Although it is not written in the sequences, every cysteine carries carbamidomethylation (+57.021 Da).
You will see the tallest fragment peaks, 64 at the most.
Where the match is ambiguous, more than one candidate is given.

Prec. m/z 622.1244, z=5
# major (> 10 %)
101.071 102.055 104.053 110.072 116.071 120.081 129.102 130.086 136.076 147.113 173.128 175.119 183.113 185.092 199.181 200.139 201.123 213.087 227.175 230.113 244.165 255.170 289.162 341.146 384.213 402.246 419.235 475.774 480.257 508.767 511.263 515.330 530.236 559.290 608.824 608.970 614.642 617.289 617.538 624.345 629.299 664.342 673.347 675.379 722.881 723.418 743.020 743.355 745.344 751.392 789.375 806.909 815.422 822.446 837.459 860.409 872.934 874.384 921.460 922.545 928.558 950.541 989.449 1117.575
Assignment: RPQELVNLLSDPDQGVEVTGHFETAKAR
Estimated probability: 0.99
Modifications: none
Precursor mass error: +0.4 ppm
Matched intensity: 59%
Cleavages seen: 18 of 27
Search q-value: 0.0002
Assigned peaks: y1 (175.12), y6 (675.38), y7 (822.45), y8++ (480.26), y9++ (508.77), y10 (1117.58), y10++ (559.29), y11++ (608.82), y12++ (673.35), y13++ (722.88), y14++ (751.39), y15++ (815.42), y16++ (872.93), y17++ (921.46), y17+++ (614.64), b4 (511.26), b5 (624.35), b6 (723.42), b7 (837.46), b7++ (419.24), b8 (950.54), b8++ (475.77), y12-H2O++ (664.34), y15-NH3++ (806.91), a8 (922.55), internal LS-CO (173.13), internal LS-H2O (183.11), internal DP-CO (185.09), internal LL-CO (199.18), internal AK (200.14), internal LS (201.12), internal DP (213.09), internal LL (227.18), internal PDQ (341.15), Imm-Q (101.07), Imm-E (102.06), Imm-H (110.07), Imm-F (120.08)

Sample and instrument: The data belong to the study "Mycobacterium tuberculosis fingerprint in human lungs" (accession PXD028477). Organisms in this study: Homo sapiens and Mycobacterium tuberculosis H37Rv. Experimental condition: material: exhaled breath condensate; extract: total protein, trypsin digest. Cleaved with trypsin. These spectra were measured on Q Exactive HF-X.